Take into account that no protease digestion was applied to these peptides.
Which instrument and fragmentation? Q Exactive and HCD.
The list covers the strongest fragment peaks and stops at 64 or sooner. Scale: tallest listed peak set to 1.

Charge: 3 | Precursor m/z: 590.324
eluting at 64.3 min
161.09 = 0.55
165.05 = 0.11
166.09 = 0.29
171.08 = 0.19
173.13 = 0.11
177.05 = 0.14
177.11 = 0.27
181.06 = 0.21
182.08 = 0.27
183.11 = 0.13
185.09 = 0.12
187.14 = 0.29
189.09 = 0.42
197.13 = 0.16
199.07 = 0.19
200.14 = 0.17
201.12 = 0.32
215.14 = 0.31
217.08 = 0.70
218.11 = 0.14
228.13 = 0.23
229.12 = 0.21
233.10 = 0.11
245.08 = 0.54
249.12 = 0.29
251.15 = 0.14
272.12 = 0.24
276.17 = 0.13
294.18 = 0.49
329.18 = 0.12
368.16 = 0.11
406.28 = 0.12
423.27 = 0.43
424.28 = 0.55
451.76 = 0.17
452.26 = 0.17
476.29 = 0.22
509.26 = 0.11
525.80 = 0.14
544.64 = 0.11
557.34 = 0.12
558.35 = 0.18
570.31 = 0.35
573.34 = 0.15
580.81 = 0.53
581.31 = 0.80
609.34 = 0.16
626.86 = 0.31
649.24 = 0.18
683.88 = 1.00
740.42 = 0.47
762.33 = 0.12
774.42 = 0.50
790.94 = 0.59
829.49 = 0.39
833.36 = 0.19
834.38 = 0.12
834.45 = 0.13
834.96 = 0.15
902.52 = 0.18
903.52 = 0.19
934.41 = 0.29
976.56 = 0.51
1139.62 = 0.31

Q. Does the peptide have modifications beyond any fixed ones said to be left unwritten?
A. No.

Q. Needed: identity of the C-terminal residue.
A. It is valine (V).

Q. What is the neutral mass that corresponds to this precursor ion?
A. 1767.950 Da = 3 × (m/z − 1.00728).

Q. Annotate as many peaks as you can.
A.
215.14: y_2
557.34: y_5
829.49: y_8
976.56: y_9
1139.62: y_10
570.31: y_10++
626.86: y_11++
683.88: y_12++
740.42: y_13++
790.94: y_14++
189.09: b_2
197.13: y_2-H2O
171.08: b_2-H2O
272.12: b_3-H2O
161.09: a_2
329.18: internal TIN
368.16: internal YFG

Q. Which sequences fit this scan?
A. {"TSTINLYFGSKVRSPV": "99%"}

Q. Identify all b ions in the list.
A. b2.